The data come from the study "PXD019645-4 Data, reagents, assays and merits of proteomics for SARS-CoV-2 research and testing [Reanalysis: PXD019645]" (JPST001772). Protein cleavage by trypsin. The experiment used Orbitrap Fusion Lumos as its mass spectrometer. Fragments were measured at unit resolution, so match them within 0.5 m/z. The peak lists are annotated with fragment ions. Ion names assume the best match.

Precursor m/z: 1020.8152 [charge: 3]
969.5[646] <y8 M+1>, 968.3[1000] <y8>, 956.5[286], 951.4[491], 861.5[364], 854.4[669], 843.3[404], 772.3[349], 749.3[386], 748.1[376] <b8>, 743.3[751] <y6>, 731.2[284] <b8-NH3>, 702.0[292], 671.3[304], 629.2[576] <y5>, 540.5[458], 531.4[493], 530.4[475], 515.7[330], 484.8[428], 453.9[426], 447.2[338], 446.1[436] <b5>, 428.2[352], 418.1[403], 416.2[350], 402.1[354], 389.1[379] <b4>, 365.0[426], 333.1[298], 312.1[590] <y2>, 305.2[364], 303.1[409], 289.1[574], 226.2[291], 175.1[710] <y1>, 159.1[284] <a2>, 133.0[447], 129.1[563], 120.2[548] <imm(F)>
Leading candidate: GEDSGC[Carbamidomethyl]AALGDC[Carbamidomethyl]KPLTAFLEPQNGFLHR
How sure: very likely, 90%
Mods: carbamidomethylation on C6 and carbamidomethylation on C12
Explained intensity: 37%
Cleavages seen: 8 of 27
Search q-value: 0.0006
Measured neutral mass: 3059.424 Da